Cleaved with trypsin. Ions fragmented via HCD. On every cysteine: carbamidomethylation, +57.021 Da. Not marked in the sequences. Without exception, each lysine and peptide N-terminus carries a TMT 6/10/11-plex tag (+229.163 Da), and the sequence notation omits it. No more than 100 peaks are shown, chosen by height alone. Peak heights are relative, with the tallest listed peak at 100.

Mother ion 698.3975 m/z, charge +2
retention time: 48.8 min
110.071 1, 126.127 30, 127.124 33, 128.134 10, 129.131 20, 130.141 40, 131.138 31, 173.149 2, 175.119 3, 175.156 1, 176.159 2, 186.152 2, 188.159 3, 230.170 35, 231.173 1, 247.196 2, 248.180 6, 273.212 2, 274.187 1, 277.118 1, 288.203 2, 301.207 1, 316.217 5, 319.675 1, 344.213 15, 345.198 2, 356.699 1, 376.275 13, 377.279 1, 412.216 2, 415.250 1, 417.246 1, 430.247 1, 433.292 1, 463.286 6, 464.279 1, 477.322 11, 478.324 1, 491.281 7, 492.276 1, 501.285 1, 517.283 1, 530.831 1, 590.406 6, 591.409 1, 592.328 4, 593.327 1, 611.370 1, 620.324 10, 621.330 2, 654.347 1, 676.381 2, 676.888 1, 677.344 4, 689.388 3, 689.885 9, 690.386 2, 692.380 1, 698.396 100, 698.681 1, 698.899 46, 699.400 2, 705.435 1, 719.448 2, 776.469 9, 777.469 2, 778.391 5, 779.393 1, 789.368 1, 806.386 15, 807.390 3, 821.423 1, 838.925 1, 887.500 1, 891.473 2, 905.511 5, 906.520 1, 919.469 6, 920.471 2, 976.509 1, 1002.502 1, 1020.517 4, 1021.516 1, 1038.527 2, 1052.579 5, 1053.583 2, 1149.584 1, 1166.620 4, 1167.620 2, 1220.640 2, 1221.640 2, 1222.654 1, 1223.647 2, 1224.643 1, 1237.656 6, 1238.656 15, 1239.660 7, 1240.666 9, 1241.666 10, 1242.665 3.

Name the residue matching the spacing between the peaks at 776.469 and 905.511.
The residue matching the gap of 129.042 is glutamate (E), residue mass 129.043.

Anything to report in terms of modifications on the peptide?
No modification to report.

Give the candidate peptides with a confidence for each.
NFEGEITK (0.99)

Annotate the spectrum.
376.275,y1
477.322,y2
590.406,y3
719.448,y4
776.469,y5
905.511,y6
1052.579,y7
344.213,b1
491.281,b2
620.324,b3
677.344,b4
806.386,b5
919.469,b6
1020.517,b7
887.500,y6-H2O
1002.502,b7-H2O
316.217,a1
463.286,a2
592.328,a3
778.391,a5
891.473,a6
689.388,p-H2O(2+)
689.885,p-NH3(2+)
698.396,p(2+)
277.118,internal-FE
230.170,cleaved tag
126.127,reporter ion
127.124,reporter ion
128.134,reporter ion
129.131,reporter ion
130.141,reporter ion
131.138,reporter ion
231.173,cleaved tag M+1
377.279,y1 M+1
478.324,y2 M+1
591.409,y3 M+1
593.327,a3 M+1
621.330,b3 M+1
690.386,p-NH3(2+) M+1
698.899,p(2+) M+1
699.400,p(2+) M+2
777.469,y5 M+1
779.393,a5 M+1
807.390,b5 M+1
906.520,y6 M+1
920.471,b6 M+1
1021.516,b7 M+1
1053.583,y7 M+1

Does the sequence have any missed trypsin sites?
None present.

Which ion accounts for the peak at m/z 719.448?
The ion at m/z 719.448 is y4, corresponding to the last 4 residues (EITK), charge 1+.

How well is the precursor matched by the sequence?
Error in ppm: -0.5 (calculated m/z 698.3978).